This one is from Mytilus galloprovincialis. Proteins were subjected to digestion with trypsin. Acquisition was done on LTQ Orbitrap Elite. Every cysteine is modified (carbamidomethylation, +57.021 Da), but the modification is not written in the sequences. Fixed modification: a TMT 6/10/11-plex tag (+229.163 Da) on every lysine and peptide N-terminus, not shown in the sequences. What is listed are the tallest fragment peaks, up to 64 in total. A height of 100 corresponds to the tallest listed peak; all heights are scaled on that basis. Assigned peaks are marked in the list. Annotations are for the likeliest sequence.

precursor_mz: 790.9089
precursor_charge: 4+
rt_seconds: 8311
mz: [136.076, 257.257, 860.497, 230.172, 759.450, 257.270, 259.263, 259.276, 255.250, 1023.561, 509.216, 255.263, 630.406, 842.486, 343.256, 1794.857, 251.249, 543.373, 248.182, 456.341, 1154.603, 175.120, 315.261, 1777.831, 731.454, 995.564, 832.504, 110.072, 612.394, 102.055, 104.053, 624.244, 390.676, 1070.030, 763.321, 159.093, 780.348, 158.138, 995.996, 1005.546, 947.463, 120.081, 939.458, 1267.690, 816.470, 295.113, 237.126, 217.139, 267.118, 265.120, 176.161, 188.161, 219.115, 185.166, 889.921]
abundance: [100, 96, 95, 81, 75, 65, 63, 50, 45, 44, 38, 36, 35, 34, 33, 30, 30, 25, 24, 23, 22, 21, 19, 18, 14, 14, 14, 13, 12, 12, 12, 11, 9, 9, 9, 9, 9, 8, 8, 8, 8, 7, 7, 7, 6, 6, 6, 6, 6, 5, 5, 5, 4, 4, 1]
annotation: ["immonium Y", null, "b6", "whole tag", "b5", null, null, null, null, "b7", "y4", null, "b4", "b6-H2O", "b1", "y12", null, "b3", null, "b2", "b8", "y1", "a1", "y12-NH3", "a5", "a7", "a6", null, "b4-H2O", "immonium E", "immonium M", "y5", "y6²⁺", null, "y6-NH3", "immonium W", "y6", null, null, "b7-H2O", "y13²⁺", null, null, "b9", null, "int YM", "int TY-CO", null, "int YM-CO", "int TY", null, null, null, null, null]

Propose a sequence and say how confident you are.
LLSSETYMLVNWNKQDRDSSCR
Est. probability: 99%

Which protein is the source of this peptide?
VWFD domain-containing protein (MGAL_10B086551, A0A8B6HLW0), residues 191 to 212; the same sequence is also encoded elsewhere (other genes: 1).

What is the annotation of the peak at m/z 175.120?
For m/z 175.120, the assignment is y1: the last residue (R), charge 1+.

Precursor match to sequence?
The m/z calculates to 790.9035, so the error is +6.9 ppm.